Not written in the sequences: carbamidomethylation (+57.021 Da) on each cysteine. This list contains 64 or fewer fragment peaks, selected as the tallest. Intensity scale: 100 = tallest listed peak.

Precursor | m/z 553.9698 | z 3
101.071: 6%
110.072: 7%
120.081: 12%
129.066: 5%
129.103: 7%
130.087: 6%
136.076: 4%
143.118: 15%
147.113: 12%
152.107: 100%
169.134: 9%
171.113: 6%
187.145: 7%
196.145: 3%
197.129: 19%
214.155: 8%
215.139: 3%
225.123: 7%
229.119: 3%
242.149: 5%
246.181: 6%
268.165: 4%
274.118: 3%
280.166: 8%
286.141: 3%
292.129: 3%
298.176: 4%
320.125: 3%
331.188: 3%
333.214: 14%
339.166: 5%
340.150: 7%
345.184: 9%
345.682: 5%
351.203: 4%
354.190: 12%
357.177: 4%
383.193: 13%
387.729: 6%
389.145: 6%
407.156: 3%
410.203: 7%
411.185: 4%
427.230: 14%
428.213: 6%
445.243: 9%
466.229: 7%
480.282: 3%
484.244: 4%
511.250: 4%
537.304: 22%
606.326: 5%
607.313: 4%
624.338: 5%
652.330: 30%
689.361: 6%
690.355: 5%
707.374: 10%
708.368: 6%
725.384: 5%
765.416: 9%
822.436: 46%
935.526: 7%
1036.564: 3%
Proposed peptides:
* QIDAK(cr)TLGLDGFSVK: very strong, 99%
Precursor mass error: -0.2 ppm | Stretches of unproven order: Q1-I2
Assigned peaks:
a1	101.071
imm. F	120.081
y1-H2O	129.103
y1-NH3	130.087
int. LG-CO	143.118
y1	147.113
int. LG	171.113
int. TL-CO	187.145
int. TL-H2O	197.129
a2	214.155
int. TL	215.139
b2-NH3	225.123
int. ID	229.119
b2	242.149
y2	246.181
int. AK(cr)	268.165
int. GFS-H2O	274.118
int. K(cr)T-H2O	280.166
int. GLD	286.141
int. GFS	292.129
int. K(cr)T	298.176
int. DGF	320.125
y3	333.214
b3-H2O	339.166
b3-NH3	340.150
b6-H2O^2	354.190
b3	357.177
int. DAK(cr)	383.193
int. DGFS	407.156
b4-H2O	410.203
b4-NH3	411.185
b4	428.213
y4	480.282
int. DAK(cr)T	484.244
y5	537.304
b5-H2O	606.326
b5-NH3	607.313
b5	624.338
y6	652.330
b6-H2O	707.374
b6	725.384
y7	765.416
y8	822.436
y9	935.526
y10	1036.564

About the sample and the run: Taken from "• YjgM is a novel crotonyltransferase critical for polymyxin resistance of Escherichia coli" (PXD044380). Sampled organism(s): Escherichia coli. Recorded for this sample: material: whole-cell protein; genotype: wild type; extract: crotonyl-lysine peptide enrichment. Protease: trypsin. Precursors were fragmented using HCD; instrument: Q Exactive.